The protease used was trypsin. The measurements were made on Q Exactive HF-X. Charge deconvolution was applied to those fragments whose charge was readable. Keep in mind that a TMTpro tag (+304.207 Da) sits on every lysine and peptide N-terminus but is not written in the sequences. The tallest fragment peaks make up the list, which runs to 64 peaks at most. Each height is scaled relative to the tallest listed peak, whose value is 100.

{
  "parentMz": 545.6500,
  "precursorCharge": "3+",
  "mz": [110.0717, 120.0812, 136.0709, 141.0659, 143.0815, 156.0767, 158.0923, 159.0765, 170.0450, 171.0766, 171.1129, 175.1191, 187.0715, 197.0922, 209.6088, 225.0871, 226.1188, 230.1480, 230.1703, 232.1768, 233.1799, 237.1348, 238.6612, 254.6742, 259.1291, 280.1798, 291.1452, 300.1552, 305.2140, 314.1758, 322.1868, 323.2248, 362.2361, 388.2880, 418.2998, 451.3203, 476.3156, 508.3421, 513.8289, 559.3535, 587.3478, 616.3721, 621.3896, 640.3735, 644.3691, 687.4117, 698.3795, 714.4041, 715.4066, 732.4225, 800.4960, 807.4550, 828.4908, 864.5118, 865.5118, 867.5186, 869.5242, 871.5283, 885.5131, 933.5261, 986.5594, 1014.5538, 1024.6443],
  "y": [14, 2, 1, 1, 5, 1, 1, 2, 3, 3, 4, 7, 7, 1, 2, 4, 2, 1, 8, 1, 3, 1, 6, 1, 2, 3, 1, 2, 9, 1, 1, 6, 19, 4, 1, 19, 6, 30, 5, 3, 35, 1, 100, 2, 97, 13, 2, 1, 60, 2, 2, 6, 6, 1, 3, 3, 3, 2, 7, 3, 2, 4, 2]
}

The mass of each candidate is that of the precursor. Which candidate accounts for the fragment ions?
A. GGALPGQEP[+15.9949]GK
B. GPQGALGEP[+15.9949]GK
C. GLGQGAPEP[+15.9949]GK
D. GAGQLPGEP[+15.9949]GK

B = GPQGALGEP[+15.9949]GK. The b and y ions that match come to 7 for A, 12 for B, 7 for C and 9 for D.

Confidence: good, 90%
Fragment matches:
- y3, 621.3896
- b4, 644.3691
- b5, 715.4066
- b3, 587.3478
- y2, 508.3421
- y1, 451.3203
- b1, 362.2361
- a5, 687.4117
- cleaved tag, 305.2140
- internal GE, 187.0715
- b7, 885.5131
- y5, 807.4550
- b6, 828.4908
- internal P[+15.9949]G-CO, 143.0815
- b8, 1014.5538
- internal LG, 171.1129
- internal P[+15.9949]G, 171.0766
- a3, 559.3535
- internal PQ, 226.1188
- b5-NH3, 698.3795
- internal LGE, 300.1552
- internal GE-CO, 159.0765
- a6, 800.4960
- a8, 986.5594
- y4-H2O, 732.4225
- a4, 616.3721
- y2(2+), 254.6742